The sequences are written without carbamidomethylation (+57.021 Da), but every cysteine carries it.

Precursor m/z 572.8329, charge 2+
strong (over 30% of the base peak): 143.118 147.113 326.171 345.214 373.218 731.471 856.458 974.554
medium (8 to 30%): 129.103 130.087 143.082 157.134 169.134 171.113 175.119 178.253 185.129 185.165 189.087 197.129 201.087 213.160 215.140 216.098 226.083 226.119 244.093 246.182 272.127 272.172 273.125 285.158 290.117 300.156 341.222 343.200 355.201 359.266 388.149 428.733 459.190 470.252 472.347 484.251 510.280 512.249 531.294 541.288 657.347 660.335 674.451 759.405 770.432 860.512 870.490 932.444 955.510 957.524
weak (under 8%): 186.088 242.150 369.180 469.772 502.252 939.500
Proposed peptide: GLNEGTTIIVK
Confidence: almost certain, 99%
Modifications: none
Chemical formula: C50H89N13O17
Precursor error: +1.1 ppm
Bonds covered: 8 of 10
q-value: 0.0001
Observed mass: 1143.651 Da
Fragment ions: y1-H2O+ (129.103) | y1-NH3+ (130.087) | a2+ (143.118) | y1+ (147.113) | b2+ (171.113) | y2+ (246.182) | b3+ (285.158) | y3+ (359.266) | y4+ (472.347) | y6+ (674.451) | y7+ (731.471) | y8+ (860.512) | y9-NH3+ (957.524) | y9+ (974.554)
Probable co-eluting peptide: AAM[Oxidation]PVEWPTK, 2+, precursor 573.29. Ions: b2+ (143.082) | b3+ (290.117) | y3+ (345.214) | y4+ (531.294) | y5+ (660.335) | y6+ (759.405) | y7+ (856.458)

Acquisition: The specimen is from Moorella thermoacetica ATCC 39073. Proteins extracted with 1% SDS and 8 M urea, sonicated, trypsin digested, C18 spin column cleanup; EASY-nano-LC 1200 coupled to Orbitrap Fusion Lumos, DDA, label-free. Experimental condition: strain: ATCC 39073. Digested with trypsin. Instrument: Orbitrap Fusion Lumos; fragmentation: HCD.